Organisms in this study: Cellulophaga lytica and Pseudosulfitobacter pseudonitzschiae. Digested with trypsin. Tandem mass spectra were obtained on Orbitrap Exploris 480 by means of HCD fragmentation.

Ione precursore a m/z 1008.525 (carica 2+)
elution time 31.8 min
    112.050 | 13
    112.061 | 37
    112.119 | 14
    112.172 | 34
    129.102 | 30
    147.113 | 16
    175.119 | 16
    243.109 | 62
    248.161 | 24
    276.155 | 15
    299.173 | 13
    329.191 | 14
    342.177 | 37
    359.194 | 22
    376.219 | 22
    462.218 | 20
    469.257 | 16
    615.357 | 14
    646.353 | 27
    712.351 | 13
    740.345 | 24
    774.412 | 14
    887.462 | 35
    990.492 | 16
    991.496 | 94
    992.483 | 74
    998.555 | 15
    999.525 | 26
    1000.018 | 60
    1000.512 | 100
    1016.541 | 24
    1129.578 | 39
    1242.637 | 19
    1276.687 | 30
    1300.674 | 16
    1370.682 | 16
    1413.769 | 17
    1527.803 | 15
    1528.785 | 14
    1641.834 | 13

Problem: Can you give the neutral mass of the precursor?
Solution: 2015.035 Da, obtained as 2 × (m/z − 1.00728).

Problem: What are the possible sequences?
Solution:
* NQVFNHFLELQGNVQTK: confident, 99%

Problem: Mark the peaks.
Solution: y1-H2O at 129.10, y1 at 147.11, b2 at 243.11, y2 at 248.16, internal LQG at 299.17, b3 at 342.18, y3-NH3 at 359.19, y3 at 376.22, y6 at 646.35, a6 at 712.35, b6 at 740.35, y7 at 774.41, y15++ at 887.46, precursor-H2O++ at 999.53, precursor-NH3++ at 1000.02, b8 at 1000.51, y9 at 1016.54, b10 at 1242.64, y11 at 1276.69, b11 at 1370.68, y12 at 1413.77, y13 at 1527.80

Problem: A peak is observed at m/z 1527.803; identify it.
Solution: m/z 1527.803 = y13; the last 13 residues (NHFLELQGNVQTK), charge 1+.

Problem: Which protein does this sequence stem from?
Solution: Efflux transporter, RND family, MFP subunit (Celly_1679, F0RAU7, Cellulophaga lytica), residues 80 to 96.